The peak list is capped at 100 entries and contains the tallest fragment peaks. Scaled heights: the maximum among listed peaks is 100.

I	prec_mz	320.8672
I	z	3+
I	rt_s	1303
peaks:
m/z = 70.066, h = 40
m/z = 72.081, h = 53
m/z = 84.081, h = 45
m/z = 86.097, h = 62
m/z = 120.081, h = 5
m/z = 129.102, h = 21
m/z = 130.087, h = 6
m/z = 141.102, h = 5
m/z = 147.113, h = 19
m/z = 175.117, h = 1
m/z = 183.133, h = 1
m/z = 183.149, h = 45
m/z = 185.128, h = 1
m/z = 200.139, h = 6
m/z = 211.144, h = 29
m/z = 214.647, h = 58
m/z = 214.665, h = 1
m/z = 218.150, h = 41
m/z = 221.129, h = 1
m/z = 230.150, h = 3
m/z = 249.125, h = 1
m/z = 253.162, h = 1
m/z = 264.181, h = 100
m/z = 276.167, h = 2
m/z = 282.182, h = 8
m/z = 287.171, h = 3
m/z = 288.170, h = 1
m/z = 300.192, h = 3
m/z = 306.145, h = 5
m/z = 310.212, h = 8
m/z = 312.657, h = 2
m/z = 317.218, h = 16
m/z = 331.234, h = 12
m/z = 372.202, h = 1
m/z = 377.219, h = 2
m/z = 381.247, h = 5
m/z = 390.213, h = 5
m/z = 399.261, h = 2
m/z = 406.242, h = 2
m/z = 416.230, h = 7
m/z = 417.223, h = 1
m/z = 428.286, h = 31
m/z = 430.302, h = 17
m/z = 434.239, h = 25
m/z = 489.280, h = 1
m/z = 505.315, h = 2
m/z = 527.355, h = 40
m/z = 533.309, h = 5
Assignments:
- 147.113: y1
- 218.150: y2
- 331.234: y3
- 428.286: y4
- 214.647: y4^2+
- 527.355: y5
- 264.181: y5^2+
- 230.150: b2
- 377.219: b3
- 434.239: b4
- 533.309: b5
- 129.102: y1-H2O
- 130.087: y1-NH3
- 200.139: y2-H2O
- 416.230: b4-H2O
- 406.242: a4
- 505.315: a5
- 183.149: int. PI-CO
- 185.128: int. IA
- 211.144: int. PI
- 221.129: int. TF-CO
- 249.125: int. TF
- 282.182: int. PIA
- 306.145: int. TFG
- 310.212: int. VPI
- 381.247: int. VPIA
- 70.066: P immonium
- 72.081: V immonium
- 84.081: K-NH3 immonium
- 86.097: L/I immonium
- 120.081: F immonium
Match: KTFGVPIAK
Confidence: secure
Lower-ranked matches: none close
Mods: none
Monoisotopic mass: 959.5804 Da
Precursor error: -0.7 ppm
Cleavages seen: 7 of 8
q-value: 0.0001
Protein match: Medium-chain specific acyl-CoA dehydrogenase, mitochondrial (PSYICH_LOCUS7886, A0A9P0G9H5)
Taxon: Psylliodes chrysocephalus
Neutral mass: 959.580 Da
Residues whose order the peaks leave open: K1-T2

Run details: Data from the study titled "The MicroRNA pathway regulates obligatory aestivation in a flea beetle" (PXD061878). Sample origin: Psylliodes chrysocephalus. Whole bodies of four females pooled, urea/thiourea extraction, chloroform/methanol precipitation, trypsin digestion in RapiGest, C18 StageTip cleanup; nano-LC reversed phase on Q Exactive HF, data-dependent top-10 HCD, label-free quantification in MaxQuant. Sample conditions: material: whole body, adult females (pool of 4). The digesting enzyme was trypsin. Spectra were acquired by HCD fragmentation.